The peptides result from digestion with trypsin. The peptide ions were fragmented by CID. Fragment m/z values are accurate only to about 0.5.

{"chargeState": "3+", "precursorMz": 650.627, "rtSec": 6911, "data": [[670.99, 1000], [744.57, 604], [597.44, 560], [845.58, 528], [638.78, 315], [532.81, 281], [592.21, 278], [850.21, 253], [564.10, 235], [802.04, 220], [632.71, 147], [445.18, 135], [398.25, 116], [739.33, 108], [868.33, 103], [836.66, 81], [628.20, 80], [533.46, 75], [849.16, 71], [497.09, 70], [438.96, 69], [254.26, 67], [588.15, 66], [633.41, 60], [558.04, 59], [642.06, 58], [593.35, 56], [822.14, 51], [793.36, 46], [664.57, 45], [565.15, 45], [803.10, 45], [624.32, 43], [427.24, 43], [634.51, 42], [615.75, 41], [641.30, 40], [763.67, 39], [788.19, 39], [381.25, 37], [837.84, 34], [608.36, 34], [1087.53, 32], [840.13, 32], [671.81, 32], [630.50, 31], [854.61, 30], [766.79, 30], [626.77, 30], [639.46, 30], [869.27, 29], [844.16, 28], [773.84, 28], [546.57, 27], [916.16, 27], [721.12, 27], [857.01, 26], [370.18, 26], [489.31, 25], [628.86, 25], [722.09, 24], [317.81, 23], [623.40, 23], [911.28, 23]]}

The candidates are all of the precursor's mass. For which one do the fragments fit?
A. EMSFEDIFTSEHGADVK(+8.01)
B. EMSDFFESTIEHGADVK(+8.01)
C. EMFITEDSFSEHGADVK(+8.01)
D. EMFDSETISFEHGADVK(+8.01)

EMSDFFESTIEHGADVK(+8.01), choice B.

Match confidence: 99%
Interpreted peaks: y2 at 254.26; y8^2 at 438.96; b4-18 at 445.18; y9^2 at 489.31; y10^2 at 532.81; y15^3 at 564.10; b5-18 at 592.21; b5-18 13C at 593.35; y11^2 at 597.44; y12^2 at 670.99; b6-18 at 739.33; y13^2 at 744.57; y14^2 at 802.04; y15-18^2 at 836.66; y15^2 at 845.58; b7-18 at 868.33; b7-18 13C at 869.27